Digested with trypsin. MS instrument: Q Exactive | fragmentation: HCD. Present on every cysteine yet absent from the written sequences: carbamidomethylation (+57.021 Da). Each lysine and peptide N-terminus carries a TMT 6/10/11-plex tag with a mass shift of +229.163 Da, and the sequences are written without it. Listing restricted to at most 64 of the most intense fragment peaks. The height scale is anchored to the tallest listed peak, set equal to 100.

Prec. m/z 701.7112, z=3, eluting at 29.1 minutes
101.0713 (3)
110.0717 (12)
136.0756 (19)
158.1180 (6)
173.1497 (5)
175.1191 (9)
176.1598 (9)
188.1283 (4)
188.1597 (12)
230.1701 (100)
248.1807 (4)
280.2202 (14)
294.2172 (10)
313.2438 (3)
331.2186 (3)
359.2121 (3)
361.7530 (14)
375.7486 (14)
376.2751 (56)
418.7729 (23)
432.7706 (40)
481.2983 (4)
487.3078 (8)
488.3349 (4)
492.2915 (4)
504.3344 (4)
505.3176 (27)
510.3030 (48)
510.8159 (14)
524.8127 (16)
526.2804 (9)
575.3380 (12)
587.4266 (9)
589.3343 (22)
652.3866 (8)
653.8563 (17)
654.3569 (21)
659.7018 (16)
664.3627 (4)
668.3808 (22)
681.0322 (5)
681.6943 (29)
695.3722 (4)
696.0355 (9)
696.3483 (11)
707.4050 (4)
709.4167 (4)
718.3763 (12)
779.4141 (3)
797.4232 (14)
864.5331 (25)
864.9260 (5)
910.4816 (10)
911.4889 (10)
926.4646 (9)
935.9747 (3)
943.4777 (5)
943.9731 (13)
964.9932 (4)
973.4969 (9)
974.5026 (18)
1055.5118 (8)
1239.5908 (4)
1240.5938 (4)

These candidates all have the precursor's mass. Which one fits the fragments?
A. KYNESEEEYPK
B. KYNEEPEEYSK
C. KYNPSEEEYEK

Answer: C

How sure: near certain
Fragment assignments: 136.0756: immonium Y, 230.1701: tag ion, 294.2172: b1^2, 375.7486: b2^2, 376.2751: y1, 432.7706: b3^2, 481.2983: b4^2, 487.3078: y2-H2O, 505.3176: y2, 524.8127: b5^2, 587.4266: b1, 589.3343: b6^2, 653.8563: b7^2, 654.3569: b7^2+i, 668.3808: y3, 696.0355: precursor-NH3^3, 718.3763: b8^2, 779.4141: y4-H2O, 797.4232: y4, 864.5331: b3, 926.4646: y5, 1055.5118: y6, 1239.5908: y8, 1240.5938: y8+i